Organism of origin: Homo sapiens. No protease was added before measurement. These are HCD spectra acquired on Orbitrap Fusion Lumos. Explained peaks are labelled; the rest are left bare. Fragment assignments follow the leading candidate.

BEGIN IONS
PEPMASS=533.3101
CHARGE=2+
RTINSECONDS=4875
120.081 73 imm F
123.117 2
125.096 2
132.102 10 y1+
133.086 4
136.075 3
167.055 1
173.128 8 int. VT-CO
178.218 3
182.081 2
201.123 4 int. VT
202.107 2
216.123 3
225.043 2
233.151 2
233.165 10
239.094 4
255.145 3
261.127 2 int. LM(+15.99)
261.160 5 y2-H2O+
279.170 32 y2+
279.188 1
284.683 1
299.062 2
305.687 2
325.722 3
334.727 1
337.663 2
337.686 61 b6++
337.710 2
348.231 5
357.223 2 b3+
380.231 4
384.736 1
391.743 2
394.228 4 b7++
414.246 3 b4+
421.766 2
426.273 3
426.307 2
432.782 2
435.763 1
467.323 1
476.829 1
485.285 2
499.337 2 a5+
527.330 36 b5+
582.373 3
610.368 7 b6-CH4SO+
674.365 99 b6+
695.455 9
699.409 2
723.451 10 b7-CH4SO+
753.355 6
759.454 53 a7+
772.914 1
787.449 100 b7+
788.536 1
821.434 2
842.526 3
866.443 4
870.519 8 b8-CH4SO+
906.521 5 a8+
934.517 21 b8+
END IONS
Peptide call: RVTGLM(+15.99)IFI
Estimated confidence: very strong
Could also be: none
Precursor error: +0.4 ppm | Backbone bonds with an ion: 6 of 8 | Precursor neutral mass: 1064.606 Da | Order taken from the database: R1-T3